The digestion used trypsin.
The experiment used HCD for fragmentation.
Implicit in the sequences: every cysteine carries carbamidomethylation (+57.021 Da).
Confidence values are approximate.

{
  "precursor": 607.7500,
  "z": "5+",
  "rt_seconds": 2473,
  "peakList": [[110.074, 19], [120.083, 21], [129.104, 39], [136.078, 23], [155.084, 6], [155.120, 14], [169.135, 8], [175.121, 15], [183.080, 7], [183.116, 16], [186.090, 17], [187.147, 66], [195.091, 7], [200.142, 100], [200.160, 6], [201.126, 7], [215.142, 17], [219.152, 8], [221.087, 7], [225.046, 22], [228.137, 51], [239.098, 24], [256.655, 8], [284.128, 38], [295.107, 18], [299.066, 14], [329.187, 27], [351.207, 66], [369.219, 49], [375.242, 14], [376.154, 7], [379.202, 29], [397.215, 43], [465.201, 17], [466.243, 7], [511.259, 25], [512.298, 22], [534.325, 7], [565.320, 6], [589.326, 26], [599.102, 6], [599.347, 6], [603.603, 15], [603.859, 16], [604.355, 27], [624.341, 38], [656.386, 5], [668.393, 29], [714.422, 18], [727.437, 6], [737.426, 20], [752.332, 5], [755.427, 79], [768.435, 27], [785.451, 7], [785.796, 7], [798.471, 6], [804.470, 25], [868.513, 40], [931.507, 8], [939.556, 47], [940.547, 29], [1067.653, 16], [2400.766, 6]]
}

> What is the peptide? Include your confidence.
(pyro)-QATINIGTIGHVAHGKSTVVKAISGVHTVR
Est. probability: 0.99

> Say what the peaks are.
175.121 y1; 375.242 y3; 512.298 y4; 256.655 y4²⁺; 668.393 y6; 755.427 y7; 868.513 y8; 939.556 y9; 1067.653 y10; 534.325 y10²⁺; 727.437 y14²⁺; 785.451 y23³⁺; 804.470 y24³⁺; 183.080 b2; 284.128 b3; 397.215 b4; 511.259 b5; 624.341 b6; 737.426 y7-H2O; 379.202 b4-H2O; 155.084 a2; 369.219 a4; 604.355 precursor-NH3⁵⁺; 329.187 int TIN; 110.074 imm H

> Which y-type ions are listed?
y1, y3, y4, y6, y7, y8, y9, y10, y14, y23 and y24.

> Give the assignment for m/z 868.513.
You are looking at y8 at m/z 868.513, which corresponds to the last 8 residues (ISGVHTVR), charge 1+.

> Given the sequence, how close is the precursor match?
Theoretical m/z 607.7440; mass error +9.9 ppm.

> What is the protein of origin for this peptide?
Eukaryotic translation initiation factor 2 subunit 3B (EIF2S3B, Q2VIR3), residues 39 to 68; the same sequence is also encoded elsewhere (other genes: 1).